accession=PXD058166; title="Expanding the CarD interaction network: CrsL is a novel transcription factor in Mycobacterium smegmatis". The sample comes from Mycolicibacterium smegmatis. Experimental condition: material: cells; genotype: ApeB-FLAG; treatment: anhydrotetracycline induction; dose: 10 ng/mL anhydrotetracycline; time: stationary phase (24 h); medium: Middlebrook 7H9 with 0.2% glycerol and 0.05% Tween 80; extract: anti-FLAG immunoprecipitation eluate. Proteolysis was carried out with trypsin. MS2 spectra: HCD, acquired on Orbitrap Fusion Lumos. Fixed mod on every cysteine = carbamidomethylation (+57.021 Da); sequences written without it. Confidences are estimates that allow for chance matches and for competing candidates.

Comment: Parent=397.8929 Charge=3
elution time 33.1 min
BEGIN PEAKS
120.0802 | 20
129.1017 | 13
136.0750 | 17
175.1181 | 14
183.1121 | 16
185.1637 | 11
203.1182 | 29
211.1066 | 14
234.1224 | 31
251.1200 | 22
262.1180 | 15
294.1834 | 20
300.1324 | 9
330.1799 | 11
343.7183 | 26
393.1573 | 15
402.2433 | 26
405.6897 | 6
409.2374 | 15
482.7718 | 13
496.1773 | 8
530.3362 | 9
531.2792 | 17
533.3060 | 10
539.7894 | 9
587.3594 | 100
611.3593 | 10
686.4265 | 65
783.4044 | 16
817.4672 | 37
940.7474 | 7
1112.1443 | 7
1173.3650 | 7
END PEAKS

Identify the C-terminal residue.
R = arginine.

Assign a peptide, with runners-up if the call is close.
1. LNFMVGKLNR - 99%

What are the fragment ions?
120.0802 = Imm-F; 175.1181 = y(1); 211.1066 = b(2)-17; 234.1224 = NF-28 internal; 262.1180 = NF internal; 294.1834 = y(5)^2; 343.7183 = y(6)^2; 393.1573 = NFM internal; 402.2433 = y(3); 409.2374 = y(7)^2; 482.7718 = y(8)^2; 530.3362 = y(4); 531.2792 = y(9)-17^2; 539.7894 = y(9)^2; 587.3594 = y(5); 686.4265 = y(6); 817.4672 = y(7)

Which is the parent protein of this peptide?
HTH-type transcriptional repressor KstR (kstR, A0R528), residues 96 to 105.